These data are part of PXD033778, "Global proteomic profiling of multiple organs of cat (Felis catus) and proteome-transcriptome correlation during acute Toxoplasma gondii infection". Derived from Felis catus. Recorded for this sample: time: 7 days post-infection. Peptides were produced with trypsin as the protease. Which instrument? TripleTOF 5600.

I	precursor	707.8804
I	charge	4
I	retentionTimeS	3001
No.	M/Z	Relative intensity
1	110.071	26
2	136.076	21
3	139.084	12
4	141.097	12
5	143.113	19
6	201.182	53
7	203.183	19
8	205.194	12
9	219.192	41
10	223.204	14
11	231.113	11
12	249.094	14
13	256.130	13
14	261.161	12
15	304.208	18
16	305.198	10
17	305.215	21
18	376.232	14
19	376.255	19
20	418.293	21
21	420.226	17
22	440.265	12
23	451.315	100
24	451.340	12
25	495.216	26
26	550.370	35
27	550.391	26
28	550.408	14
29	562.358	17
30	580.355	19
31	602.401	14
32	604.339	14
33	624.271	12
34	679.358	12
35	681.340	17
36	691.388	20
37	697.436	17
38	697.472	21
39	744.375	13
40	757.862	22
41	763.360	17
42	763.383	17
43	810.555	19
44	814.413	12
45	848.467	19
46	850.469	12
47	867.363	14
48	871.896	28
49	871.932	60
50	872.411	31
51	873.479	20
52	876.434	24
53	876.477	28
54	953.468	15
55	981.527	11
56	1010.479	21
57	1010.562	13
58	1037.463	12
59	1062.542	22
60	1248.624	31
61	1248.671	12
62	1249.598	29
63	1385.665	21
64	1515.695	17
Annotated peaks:
ion	m/z
y1 +K[iTRAQ8plex]	451.315
y2 +V	550.391
y3 +F	697.472
y4 +L	810.555
b1 +[iTRAQ8plex]-A	376.255
b5	763.383
b6 +I	876.477
b7 +W	1062.542
b9 +GE	1248.624
b10 +H	1385.665
b11++ +E	757.862
b12++ +I	814.413
b13++ +D	871.932
b14++ +Y	953.468
imm. H	110.071
imm. Y	136.076
cleaved tag	305.215
Proposed sequence: [iTRAQ8plex]-AQSDGIWGEHEIDYILFVK[iTRAQ8plex] (confidence 99%)
Modifications: an iTRAQ 8-plex tag on the N-terminus and an iTRAQ 8-plex tag on K19 | Formula: C117[13C]14H198N30[15N]2O37 | Calculated mass: 2827.5006 Da | Precursor mass error: -2.9 ppm | Backbone bonds with an ion: 14 of 18 | Stretches of unproven order: Q2-G5, G8-E9